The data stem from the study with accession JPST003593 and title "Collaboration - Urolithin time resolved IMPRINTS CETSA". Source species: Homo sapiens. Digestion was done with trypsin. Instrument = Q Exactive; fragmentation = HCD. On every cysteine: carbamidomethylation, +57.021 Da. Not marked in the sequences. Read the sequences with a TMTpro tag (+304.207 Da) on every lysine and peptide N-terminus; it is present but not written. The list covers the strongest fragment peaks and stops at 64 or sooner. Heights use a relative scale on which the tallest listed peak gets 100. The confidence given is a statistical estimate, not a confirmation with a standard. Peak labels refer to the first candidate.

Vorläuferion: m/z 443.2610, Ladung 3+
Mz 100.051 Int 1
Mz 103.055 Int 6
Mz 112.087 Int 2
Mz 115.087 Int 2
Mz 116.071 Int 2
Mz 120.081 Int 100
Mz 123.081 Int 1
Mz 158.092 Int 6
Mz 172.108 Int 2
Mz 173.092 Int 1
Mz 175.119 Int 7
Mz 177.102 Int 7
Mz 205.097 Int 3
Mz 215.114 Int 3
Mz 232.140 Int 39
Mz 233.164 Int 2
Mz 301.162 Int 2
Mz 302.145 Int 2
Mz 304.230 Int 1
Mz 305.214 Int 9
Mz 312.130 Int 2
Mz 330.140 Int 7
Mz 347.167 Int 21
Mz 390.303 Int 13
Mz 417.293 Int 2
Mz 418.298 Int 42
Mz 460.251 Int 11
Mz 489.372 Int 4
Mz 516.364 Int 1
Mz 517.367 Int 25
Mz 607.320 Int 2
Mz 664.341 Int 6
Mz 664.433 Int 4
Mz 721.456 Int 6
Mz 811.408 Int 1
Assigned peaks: imm(R-NH3) (112.087), imm(F) (120.081), y1-NH3 (158.092), y1 (175.119), int(FG-CO) (177.102), int(FG) (205.097), y2-NH3 (215.114), y2 (232.140), tag ion (305.214), y3-NH3 (330.140), y3 (347.167), a1 (390.303), b1 (418.298), y4 (460.251), a2 (489.372), b2 (517.367), y5 (607.320), y6 (664.341), b3 (664.433), b4 (721.456), y7 (811.408)
Possible peptides:
#1 LVFGFLN(+0.98)GR - 99%
PTMs: deamidation on N7 | Chemical formula: C57[13C]7H99N13[15N]2O15 | Theoretical neutral mass: 1326.7621 Da | Error: -0.7 ppm | Explained intensity: 92% | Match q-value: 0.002 | Protein match: Purine nucleoside phosphorylase (PNP, P00491) | Residues: 68-76 | Protein's organism: Homo sapiens | Observed mass: 1326.761 Da | Residues whose order the peaks leave open: none